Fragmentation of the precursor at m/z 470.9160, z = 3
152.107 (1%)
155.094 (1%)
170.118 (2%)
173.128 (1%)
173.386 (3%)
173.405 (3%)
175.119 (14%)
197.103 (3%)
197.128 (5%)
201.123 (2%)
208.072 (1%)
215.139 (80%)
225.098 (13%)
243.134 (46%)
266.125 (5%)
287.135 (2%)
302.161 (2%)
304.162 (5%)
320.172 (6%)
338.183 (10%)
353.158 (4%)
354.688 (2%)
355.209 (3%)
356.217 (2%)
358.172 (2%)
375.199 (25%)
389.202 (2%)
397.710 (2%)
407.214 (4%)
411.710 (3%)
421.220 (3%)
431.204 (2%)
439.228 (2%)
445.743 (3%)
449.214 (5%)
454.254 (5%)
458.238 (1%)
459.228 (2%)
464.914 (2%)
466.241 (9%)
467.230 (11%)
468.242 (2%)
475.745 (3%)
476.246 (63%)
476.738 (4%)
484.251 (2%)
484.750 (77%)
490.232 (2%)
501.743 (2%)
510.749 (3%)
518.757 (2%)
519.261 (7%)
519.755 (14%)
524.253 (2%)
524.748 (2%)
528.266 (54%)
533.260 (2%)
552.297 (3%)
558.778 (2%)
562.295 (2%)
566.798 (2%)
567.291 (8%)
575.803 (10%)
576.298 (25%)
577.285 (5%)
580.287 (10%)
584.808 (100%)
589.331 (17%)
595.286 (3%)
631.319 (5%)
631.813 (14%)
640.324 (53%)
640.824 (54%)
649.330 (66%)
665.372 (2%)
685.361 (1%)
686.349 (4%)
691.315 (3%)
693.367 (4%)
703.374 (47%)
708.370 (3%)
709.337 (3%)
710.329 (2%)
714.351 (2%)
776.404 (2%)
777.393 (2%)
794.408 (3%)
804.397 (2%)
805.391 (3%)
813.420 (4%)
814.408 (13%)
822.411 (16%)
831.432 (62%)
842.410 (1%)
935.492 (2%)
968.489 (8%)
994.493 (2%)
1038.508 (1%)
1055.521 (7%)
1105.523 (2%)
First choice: LELSHQNLTAER
Probability: 99%
PTMs: none | Chemical formula: C59H99N19O21 | Calculated mass: 1409.7263 Da | Mass error: -0.1 ppm | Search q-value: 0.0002 | From protein: RNA polymerase sigma factor (hrdB, A0A0D8FVI3) | Residues: 47-58 | Organism: Ferrimicrobium acidiphilum | Precursor neutral mass: 1409.726 Da
Interpreted peaks: int(LS-CO) at 173.13; y1 at 175.12; int(SH-CO) at 197.10; int(LS) at 201.12; a2 at 215.14; int(SH) at 225.10; b2 at 243.13; int(HQ) at 266.13; y2-NH3 at 287.14; y2 at 304.16; int(LSH-H2O) at 320.17; int(LSH) at 338.18; int(SHQ) at 353.16; b6++ at 354.69; b3 at 356.22; y3-NH3 at 358.17; y3 at 375.20; y7-H2O++ at 407.21; b7++ at 411.71; y4-H2O at 458.24; precursor-H2O+++ at 464.91; int(LSHQ) at 466.24; y8-H2O++ at 475.75; y4 at 476.25; y8++ at 484.75; y9-H2O++ at 519.26; y9-NH3++ at 519.76; y9++ at 528.27; b5-H2O at 562.30; y10-H2O++ at 575.80; y10-NH3++ at 576.30; y10++ at 584.81; y5 at 589.33; y11-H2O++ at 640.32; y11-H2O++ 13C at 640.82; y11++ at 649.33; y6-H2O at 685.36; y6-NH3 at 686.35; y6 at 703.37; b6 at 708.37; b7-H2O at 804.40; b7-NH3 at 805.39; y7-H2O at 813.42; y7-NH3 at 814.41; b7 at 822.41; y7 at 831.43; b8 at 935.49; y8 at 968.49; y9 at 1055.52

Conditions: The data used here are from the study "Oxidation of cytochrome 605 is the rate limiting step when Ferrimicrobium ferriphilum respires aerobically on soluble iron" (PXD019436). The biological material was derived from Ferrimicrobium acidiphilum DSM 19497. Sample details: run type: fraction series; strain: DSM 19497; material: cells; fraction: basic reverse phase fraction 07. Proteins were subjected to digestion with trypsin. Acquired on Orbitrap Fusion with HCD.